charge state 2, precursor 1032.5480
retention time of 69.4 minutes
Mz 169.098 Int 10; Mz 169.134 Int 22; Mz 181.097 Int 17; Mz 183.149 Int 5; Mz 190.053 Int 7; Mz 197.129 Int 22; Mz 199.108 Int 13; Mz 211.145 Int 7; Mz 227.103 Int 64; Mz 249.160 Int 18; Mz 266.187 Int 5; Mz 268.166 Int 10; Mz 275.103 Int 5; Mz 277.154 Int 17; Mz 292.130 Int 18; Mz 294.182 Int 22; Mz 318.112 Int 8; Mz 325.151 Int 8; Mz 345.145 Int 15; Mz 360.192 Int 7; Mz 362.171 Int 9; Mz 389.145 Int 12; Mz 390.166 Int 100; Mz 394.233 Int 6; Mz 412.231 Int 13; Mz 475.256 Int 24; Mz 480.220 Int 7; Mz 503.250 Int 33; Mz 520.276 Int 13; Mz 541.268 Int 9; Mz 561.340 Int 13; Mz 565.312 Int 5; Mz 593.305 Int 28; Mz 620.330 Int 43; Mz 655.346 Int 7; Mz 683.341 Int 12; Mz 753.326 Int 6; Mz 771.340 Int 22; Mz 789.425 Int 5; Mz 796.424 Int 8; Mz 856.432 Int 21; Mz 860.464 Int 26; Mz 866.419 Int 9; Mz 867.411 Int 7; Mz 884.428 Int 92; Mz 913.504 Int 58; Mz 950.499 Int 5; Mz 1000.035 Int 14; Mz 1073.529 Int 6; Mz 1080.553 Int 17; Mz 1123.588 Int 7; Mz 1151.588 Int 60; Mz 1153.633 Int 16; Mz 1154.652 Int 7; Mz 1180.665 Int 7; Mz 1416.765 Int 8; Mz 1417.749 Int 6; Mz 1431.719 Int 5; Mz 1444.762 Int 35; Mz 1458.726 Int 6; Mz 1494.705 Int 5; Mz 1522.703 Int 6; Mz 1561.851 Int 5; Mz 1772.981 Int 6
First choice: YQPTGSHIPVAPPVPEYIV
Conf.: probable
PTMs: none
Chemical formula: C98H146N22O27
Mass error: +4.2 ppm
Explained intensity: 58%
Backbone bonds with an ion: 7 of 18
Protein's organism: Hermetia illucens
Neutral mass: 2063.081 Da
Labelled peaks:
| m/z | ion |
|---|---|
| 390.166 | int PEY |
| 884.428 | b8 |
| 1151.588 | b11 |
| 913.504 | y8 |
| 620.330 | y5 |
| 1444.762 | b14 |
| 503.250 | int PEYI |
| 593.305 | int PTGSHI |
| 294.182 | int PPV |
| 771.340 | b7 |
| 856.432 | a8 |
| 292.130 | b2 |
| 1080.553 | b10 |
| 561.340 | int PVAPPV |
| 520.276 | int PPVPE |
| 683.341 | int PPVPEY |
| 268.166 | int PVA |
| 866.419 | b8-H2O |
| 1416.765 | a14 |
| 480.220 | int PTGSH |
| 1123.588 | a11 |
| 1180.665 | y11 |
| 394.233 | y3 |
| 275.103 | b2-NH3 |

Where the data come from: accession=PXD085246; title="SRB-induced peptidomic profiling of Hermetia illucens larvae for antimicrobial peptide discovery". The sample was taken from Hermetia illucens. Sample details: material: whole larvae; time: fifth-instar larvae, 24 h after challenge; treatment: untreated control; extract: 8 M urea lysate, ultrafiltration filtrate (peptides). Prep note: protease digestion skipped. Instrument and fragmentation method: Q Exactive HF-X, HCD.